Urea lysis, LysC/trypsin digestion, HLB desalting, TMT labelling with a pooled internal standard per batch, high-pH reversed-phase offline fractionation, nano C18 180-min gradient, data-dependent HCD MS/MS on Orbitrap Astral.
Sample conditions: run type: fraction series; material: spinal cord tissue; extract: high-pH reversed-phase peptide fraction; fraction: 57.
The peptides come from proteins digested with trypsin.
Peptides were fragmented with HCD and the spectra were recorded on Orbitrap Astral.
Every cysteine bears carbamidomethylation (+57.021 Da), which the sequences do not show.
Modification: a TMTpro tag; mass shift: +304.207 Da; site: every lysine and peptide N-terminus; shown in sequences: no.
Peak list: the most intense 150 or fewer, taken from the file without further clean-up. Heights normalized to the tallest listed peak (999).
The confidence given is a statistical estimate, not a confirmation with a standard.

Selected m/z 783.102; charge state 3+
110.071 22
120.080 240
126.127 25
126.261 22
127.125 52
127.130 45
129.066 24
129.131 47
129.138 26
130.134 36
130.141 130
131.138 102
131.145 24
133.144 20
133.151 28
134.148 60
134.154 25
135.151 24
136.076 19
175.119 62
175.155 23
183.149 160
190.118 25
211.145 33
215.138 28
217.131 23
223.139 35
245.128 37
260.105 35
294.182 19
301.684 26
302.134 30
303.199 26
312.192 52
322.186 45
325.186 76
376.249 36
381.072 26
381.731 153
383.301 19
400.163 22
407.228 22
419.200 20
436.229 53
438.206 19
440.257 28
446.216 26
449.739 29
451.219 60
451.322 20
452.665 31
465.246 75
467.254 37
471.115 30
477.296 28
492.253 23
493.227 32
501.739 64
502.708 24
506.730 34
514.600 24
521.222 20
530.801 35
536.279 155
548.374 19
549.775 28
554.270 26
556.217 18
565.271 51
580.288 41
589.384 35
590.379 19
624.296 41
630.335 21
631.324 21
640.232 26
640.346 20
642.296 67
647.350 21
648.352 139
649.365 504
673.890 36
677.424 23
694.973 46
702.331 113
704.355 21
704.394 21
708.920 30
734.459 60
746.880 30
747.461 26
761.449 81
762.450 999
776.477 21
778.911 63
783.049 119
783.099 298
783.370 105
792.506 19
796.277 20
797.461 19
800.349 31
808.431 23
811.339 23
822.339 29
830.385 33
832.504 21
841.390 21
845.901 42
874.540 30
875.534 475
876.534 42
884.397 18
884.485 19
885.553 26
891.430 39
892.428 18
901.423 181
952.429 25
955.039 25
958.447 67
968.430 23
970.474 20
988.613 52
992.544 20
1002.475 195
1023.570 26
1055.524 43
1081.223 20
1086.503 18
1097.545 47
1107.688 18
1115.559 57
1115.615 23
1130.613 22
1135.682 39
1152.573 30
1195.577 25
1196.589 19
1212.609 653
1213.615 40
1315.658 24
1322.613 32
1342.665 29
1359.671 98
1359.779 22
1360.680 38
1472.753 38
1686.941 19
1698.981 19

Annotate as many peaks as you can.
y1 +R 175.119; y2 +F 322.186; y3 +N 436.229; y4 +E 565.271; y5 +H 702.331; y6 +Q 830.385; y7 +A 901.423; y7^2 451.219; y8 +T 1002.475; y8^2 501.739; y9 +L 1115.559; y10 +P 1212.609; y11 +F 1359.671; y12 +L 1472.753; b1 +C 465.246; b2 +A 536.279; b3 +L 649.365; b4 +L 762.450; b5 +L 875.534; b6 +L 988.613; b7 +F 1135.682; y3-NH3 419.200; y7-NH3 884.397; y8-NH3^2 493.227; y9-H2O 1097.545; y9-NH3^2 549.775; y10-NH3 1195.577; y11-NH3 1342.665; a7 1107.688; prec^3 783.099; internal PL-CO 183.149; internal PL 211.145; internal LT 215.138; internal FP 245.128; internal PLT-H2O 294.182; internal PLT 312.192; internal TAQH 438.206; H immonium 110.071; F immonium 120.080; reporter 126.127; reporter 127.125; reporter 127.130; reporter 129.131; reporter 129.138; reporter 130.134; reporter 130.141; reporter 131.138; reporter 131.145; reporter 133.144; reporter 133.151; reporter 134.148; reporter 134.154; reporter 135.151; b5 isotope 876.534; y10-NH3 isotope 1196.589; y10 isotope 1213.615; y11 isotope 1360.680

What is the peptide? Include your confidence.
- CALLLLFPLTAQHENFR 99%

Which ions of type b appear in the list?
b1, b2, b3, b4, b5, b6 and b7.

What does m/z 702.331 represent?
m/z 702.331 is identified as y5, representing the last 5 residues (HENFR), charge 1+.

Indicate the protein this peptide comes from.
Ubiquitin carboxyl-terminal hydrolase isozyme L1 (UCHL1, P09936), residues 47 to 63.

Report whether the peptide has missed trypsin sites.
No missed sites.